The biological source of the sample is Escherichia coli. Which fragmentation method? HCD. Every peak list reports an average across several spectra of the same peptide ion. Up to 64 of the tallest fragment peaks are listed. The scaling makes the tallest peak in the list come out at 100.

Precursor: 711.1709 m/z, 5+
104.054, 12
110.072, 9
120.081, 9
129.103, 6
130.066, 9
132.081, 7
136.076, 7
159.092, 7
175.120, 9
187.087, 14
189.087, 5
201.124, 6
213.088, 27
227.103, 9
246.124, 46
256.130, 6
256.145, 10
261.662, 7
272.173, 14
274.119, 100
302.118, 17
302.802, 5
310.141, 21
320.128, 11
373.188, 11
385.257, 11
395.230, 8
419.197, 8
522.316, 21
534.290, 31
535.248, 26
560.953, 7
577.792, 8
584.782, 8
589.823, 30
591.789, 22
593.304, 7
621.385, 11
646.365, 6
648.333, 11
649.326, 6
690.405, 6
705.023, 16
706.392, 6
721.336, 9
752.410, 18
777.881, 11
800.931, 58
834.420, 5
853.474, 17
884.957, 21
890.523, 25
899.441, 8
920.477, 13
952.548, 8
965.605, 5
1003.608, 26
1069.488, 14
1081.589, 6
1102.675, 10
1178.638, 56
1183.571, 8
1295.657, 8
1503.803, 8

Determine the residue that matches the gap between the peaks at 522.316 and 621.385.
The distance between the peaks is 99.069, which fits the residue mass of valine (V), 99.068.

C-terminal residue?
Arginine, written R.

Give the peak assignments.
Imm-M: 104.05
Imm-H: 110.07
Imm-W: 159.09
y1: 175.12
int VT: 201.12
int PD: 213.09
int PE: 227.10
a2: 246.12
y4++: 261.66
y2: 272.17
b2: 274.12
int PPD: 310.14
b3: 373.19
y3: 385.26
y4: 522.32
y14+++: 534.29
y10++: 589.82
y5: 621.39
y11++: 646.37
int PPDIPE: 649.33
b12++: 721.34
b13++: 777.88
y14++: 800.93
b14++: 834.42
y7: 853.47
y8: 952.55
y9: 1081.59
y10: 1178.64
y13: 1503.80

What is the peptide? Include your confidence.
SWVPWPHVHAEDIILGNPPDIPEVTMVHLPR, near certain, 99%